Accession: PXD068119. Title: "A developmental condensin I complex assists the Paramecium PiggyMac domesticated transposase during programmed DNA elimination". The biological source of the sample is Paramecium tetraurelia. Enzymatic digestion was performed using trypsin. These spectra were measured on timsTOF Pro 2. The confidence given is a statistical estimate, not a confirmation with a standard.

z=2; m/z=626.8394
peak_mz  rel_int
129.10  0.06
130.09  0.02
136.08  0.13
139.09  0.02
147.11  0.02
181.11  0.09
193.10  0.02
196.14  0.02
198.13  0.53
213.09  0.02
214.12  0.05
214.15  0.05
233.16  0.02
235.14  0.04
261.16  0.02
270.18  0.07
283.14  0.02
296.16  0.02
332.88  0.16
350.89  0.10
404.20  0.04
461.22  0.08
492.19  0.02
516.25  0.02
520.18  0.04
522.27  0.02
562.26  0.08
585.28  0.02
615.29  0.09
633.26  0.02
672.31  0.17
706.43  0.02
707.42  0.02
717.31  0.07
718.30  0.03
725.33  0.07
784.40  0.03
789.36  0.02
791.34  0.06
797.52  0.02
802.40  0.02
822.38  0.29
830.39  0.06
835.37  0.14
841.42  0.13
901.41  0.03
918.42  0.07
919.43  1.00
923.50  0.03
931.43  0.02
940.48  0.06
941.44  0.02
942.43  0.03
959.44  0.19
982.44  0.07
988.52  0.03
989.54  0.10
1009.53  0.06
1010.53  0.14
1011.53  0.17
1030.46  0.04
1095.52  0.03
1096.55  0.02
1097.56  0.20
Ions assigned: {"y1": 147.11, "y2": 261.16, "y4": 522.27, "y6": 784.40, "y7": 841.42, "y8": 940.48, "y9": 1011.53, "y1-H2O": 129.10, "y1-NH3": 130.09, "b3-NH3": 296.16, "a2": 214.15, "immonium Y": 136.08}
Top hit: QIAVGYVNFNK
Assignment confidence: probable
Formula: C58H89N15O16
Precursor mass error: +2.5 ppm
Backbone bonds with an ion: 7 of 10
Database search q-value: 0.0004